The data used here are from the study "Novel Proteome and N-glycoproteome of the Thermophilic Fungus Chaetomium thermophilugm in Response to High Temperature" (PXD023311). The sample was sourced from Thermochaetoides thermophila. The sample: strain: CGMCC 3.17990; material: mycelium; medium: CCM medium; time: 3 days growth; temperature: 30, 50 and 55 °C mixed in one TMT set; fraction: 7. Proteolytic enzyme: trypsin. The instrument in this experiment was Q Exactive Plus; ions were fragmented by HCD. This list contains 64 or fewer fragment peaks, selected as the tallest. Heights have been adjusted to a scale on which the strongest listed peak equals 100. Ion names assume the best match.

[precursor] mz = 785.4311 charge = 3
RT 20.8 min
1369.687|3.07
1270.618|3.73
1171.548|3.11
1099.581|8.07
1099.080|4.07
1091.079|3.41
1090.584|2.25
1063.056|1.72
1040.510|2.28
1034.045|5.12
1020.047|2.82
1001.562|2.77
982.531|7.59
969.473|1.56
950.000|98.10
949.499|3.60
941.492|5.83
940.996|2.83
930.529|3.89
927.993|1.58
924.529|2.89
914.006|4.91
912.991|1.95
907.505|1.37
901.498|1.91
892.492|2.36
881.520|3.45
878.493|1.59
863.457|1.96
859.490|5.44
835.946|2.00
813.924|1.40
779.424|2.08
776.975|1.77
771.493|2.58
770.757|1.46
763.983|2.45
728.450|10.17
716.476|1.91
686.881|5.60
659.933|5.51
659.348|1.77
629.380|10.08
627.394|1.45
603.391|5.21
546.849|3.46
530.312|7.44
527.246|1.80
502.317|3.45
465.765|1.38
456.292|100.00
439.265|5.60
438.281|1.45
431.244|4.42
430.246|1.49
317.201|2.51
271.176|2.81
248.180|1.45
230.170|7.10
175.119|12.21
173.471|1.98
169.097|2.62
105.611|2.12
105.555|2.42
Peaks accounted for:
m/z 175.119: y1
m/z 456.292: y4
m/z 982.531: y9
m/z 813.924: y15^2+
m/z 863.457: y16^2+
m/z 912.991: y17^2+
m/z 317.201: b1
m/z 431.244: b2
m/z 530.312: b3
m/z 629.380: b4
m/z 728.450: b5
m/z 859.490: b6
m/z 930.529: b7
m/z 1001.562: b8
m/z 686.881: b11^2+
m/z 835.946: b14^2+
m/z 892.492: b15^2+
m/z 950.000: b16^2+
m/z 1034.045: b18^2+
m/z 1090.584: b19^2+
m/z 271.176: y2-NH3
m/z 438.281: y4-H2O
m/z 439.265: y4-NH3
m/z 940.996: b16-H2O^2+
m/z 941.492: b16-NH3^2+
m/z 502.317: a3
m/z 779.424: precursor-H2O^3+
m/z 169.097: int(PA)
m/z 527.246: int(PNSID)
m/z 230.170: whole tag
m/z 1091.079: b19^2+ isotope
Leading candidate: [TMT6plex]-SNVVVMAATNRPNSIDPALR 0.99
Elemental formula: C97[13C]4H173N30[15N]O31S; Calculated monoisotopic mass: 2353.2739 Da; Error: -1.0 ppm; Explained intensity: 78%; Bonds covered: 14 of 19; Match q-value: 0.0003; From protein: Putative cell division control protein (CTHT_0027280, G0S6Y2); Protein positions: 355-374; Species: Chaetomium thermophilum; Neutral mass: 2353.271 Da; Stretches of unproven order: T9-R11, P12-S14, P17-A18